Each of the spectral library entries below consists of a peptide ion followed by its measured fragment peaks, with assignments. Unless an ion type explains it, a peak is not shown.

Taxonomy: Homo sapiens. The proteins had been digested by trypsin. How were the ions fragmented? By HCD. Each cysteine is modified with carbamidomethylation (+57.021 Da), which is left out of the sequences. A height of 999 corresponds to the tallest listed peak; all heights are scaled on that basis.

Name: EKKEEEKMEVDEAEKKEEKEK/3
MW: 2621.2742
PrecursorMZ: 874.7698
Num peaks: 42
129.103 881 y1-H2O
130.087 40 y1-NH3
147.113 118 y1
240.135 537 b2-H2O
258.145 243 b2
276.156 85 y2
368.233 55 b3-H2O
404.252 48 y3
497.276 41 b4-H2O
515.286 140 b4
533.298 106 y4
559.806 40 y9++
615.328 49 y10-H2O++
624.324 182 y10++
626.315 42 b5-H2O
644.332 113 b5
662.338 101 y5
772.419 42 y6-H2O
789.059 186 y19+++
790.422 185 y6
831.756 59 y20+++
832.084 171 y20+++ iso1
843.892 44 b14-H2O++
868.765 999 precursor-H2O+++
916.947 39 b15++
918.516 48 y7
971.976 39 b16-H2O++
972.474 57 b16-NH3++
981.482 88 y16-NH3++
1045.507 40 b17++
1054.506 106 y17++
1101.529 131 b18-NH3++
1110.030 188 b18++
1118.622 41 y9
1119.036 286 y18++
1165.066 40 b19-H2O++
1165.578 106 b19-NH3++
1174.084 106 b19++
1183.076 205 y19++
1229.605 47 b20-H2O++
1238.594 55 b20++
1247.642 54 y10
Confidence: near certain

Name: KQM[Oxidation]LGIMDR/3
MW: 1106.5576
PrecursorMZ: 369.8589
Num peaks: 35
143.118 79 int(LG-CO)
158.092 39 y1-NH3
171.112 16 int(LG)
175.118 388 y1
202.601 85 b3++
211.096 31 y3++
239.150 24 b2-H2O
240.133 23 b2-NH3
247.073 27 int(MD)
257.159 31 b2
259.143 20 b4++
261.126 34 int(M[Oxidation]L)
273.118 103 y2-NH3
276.101 24 int(QM[Oxidation])
287.654 28 b5++
290.145 204 y2
318.147 41 int(M[Oxidation]LG)
340.197 106 b3-CH4SO
386.187 31 b3-H2O
387.169 44 b3-NH3
404.197 328 b3
421.185 999 y3
453.281 18 b4-CH4SO
500.250 17 b4-NH3
510.302 89 b5-CH4SO
517.282 77 b4
534.269 282 y4
546.307 30 a5
556.295 34 b5-H2O
557.276 48 b5-NH3
574.301 240 b5
591.290 224 y5
623.388 22 b6-CH4SO
687.386 39 b6
704.380 20 y6
Confidence: near certain

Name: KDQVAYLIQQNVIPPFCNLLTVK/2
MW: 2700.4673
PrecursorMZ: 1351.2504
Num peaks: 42
120.081 32 Imm-F
129.103 66 y1-H2O
130.087 27 y1-NH3
136.076 54 Imm-Y
147.114 47 y1
226.119 28 b2-H2O
244.094 43 int(DQ)
244.130 63 b2
342.182 48 int(PPF)
343.163 44 int(DQV)
347.232 67 y3
348.193 27 int(AYL)
443.264 38 a4
460.314 45 y4
471.259 51 b4
502.213 41 int(PPFC)
525.271 32 b5-NH3
542.296 51 b5
616.255 51 int(PPFCN)
677.361 27 a6
687.444 30 y6
705.359 97 b6
729.343 143 int(PPFCNL)
790.451 39 a7
818.444 221 b7
847.469 36 y7
903.528 45 a8
931.529 177 b8
933.521 35 y16-H2O++
1042.552 103 b9-NH3
1059.581 54 b9
1091.590 55 y9
1170.629 71 b10-NH3
1187.639 42 b10
1188.649 999 y10
1301.722 128 y11
1400.760 102 b12
1401.760 111 b12 iso1
1497.814 42 y13-NH3
1513.840 262 b13
1514.846 335 y13
1770.961 32 y15
Confidence: near certain

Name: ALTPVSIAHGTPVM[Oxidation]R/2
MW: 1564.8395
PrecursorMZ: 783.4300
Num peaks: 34
157.133 111 a2
169.133 47 int(PV-CO)
175.119 125 y1
185.128 262 b2
197.128 46 int(PV)
266.150 76 int(PVS-H2O)
284.160 92 int(PVS)
286.176 172 b3
454.276 43 y4-CH4SO
518.274 119 y4
542.785 129 y10++
608.842 504 y12-CH4SO++
612.346 123 y6-CH4SO
631.836 86 y12-H2O++
640.842 999 y12++
659.367 133 y13-CH4SO++
664.400 44 b7-H2O
676.346 337 y6
682.860 49 y13-NH3++
691.364 384 y13++
749.408 221 y7-CH4SO
751.427 374 precursor-CH4SO++
774.418 184 precursor-H2O++
813.402 312 y7
820.438 236 y8-CH4SO
884.437 297 y8
890.505 44 b9
933.520 41 y9-CH4SO
997.521 114 y9
1020.558 169 y10-CH4SO
1084.567 214 y10
1183.610 48 y11
1216.680 212 y12-CH4SO
1280.681 285 y12
Confidence: near certain